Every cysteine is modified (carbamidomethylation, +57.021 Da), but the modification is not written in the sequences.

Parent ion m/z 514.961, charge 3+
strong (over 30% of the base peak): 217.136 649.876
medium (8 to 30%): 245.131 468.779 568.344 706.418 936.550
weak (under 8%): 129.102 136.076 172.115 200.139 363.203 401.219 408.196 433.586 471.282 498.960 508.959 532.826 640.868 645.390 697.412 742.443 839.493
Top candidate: MLYAKPPPTINGIK
Estimated confidence: 99%
Formula: C72H119N17O18S
Cleavages seen: 8 of 13
Measured neutral mass: 1541.861 Da
Order not fixed by the main ion series: T9-K14
Peaks accounted for: y1-H2O = 129.102, imm Y = 136.076, int. AK = 200.139, a2 = 217.136, b2 = 245.131, int. YAK = 363.203, b7++ = 401.219, b3 = 408.196, y12+++ = 433.586, y9++ = 468.779, y13+++ = 471.282, parent-H2O+++ = 508.959, y10++ = 532.826, y11++ = 568.344, y12-H2O++ = 640.868, y6 = 645.390, y12++ = 649.876, y13-H2O++ = 697.412, y13++ = 706.418, y7 = 742.443, y8 = 839.493, y9 = 936.550

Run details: Sample conditions: run type: standard. The spectra were recorded with HCD fragmentation. No biological sample was used; the peptides were synthesised.